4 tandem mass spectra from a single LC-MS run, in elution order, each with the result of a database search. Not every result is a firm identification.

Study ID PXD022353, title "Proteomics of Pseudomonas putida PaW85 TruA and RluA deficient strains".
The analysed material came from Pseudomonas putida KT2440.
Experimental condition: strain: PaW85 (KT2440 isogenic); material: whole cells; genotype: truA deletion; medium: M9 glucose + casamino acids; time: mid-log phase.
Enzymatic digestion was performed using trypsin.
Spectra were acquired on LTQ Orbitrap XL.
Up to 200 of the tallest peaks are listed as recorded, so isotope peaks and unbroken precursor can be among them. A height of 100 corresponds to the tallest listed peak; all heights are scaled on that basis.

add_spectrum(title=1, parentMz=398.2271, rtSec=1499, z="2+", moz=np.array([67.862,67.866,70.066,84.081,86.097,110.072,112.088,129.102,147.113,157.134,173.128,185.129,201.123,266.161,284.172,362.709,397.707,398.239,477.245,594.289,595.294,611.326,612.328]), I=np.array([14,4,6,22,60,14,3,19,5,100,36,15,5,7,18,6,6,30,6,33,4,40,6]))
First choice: LAQAQHK (confidence 45%)
Peak assignments:
| m/z | ion |
|---|---|
| 147.113 | y1 |
| 284.172 | y2 |
| 611.326 | y5 |
| 185.129 | b2 |
| 129.102 | y1-H2O |
| 266.161 | y2-H2O |
| 594.289 | y5-NH3 |
| 157.134 | a2 |
| 84.081 | K-NH3 immonium |
| 86.097 | L/I immonium |
| 110.072 | H immonium |
| 595.294 | y5-NH3 iso1 |
| 612.328 | y5 iso1 |

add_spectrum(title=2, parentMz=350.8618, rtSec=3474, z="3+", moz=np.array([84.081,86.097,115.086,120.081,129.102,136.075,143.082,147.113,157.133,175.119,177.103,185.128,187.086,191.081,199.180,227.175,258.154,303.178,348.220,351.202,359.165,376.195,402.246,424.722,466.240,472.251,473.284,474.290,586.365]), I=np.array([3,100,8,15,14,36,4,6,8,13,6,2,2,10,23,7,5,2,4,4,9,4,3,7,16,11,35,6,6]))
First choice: SRDILYQR (confidence 85%)
Matched intensity: 58%
Bond coverage: 5 of 7
Source protein: RNA polymerase sigma factor RpoH (rpoH, Q7CCA6)
Organism: Pseudomonas putida
Peak assignments:
| m/z | ion |
|---|---|
| 175.119 | y1 |
| 303.178 | y2 |
| 466.240 | y3 |
| 359.165 | b3 |
| 472.251 | b4 |
| 199.180 | int IL-CO |
| 227.175 | int IL |
| 86.097 | L/I immonium |
| 136.075 | Y immonium |

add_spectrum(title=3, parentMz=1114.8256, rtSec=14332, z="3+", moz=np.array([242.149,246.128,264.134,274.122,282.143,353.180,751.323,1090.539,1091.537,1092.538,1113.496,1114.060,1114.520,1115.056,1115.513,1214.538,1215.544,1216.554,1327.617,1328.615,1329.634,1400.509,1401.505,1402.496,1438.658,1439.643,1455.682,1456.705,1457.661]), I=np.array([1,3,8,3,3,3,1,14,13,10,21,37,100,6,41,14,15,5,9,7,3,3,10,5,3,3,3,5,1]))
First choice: unassigned

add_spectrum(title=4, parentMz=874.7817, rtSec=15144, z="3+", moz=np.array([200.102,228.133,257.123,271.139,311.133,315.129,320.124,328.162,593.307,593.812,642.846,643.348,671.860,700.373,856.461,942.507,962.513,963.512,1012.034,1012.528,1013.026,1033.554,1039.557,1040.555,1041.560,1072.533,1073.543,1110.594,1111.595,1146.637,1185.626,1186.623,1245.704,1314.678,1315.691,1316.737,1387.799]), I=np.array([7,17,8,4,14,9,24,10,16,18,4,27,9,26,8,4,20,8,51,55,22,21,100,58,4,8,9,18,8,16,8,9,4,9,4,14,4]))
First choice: VAGADANPYLMMAAVLAGVHHGLTNK via the M+1 peak (confidence 90%)
Matched intensity: 37%
Bond coverage: 7 of 25
Peak assignments:
| m/z | ion |
|---|---|
| 962.513 | y9 |
| 1033.554 | y10 |
| 1146.637 | y11 |
| 1245.704 | y12 |
| 1316.737 | y13 |
| 1012.034 | y19²⁺ |
| 228.133 | b3 |
| 200.102 | int AGA |
| 315.129 | int AGAD |
| 963.512 | y9 iso1 |
| 1012.528 | y19²⁺ iso1 |
| 1013.026 | y19²⁺ iso2 |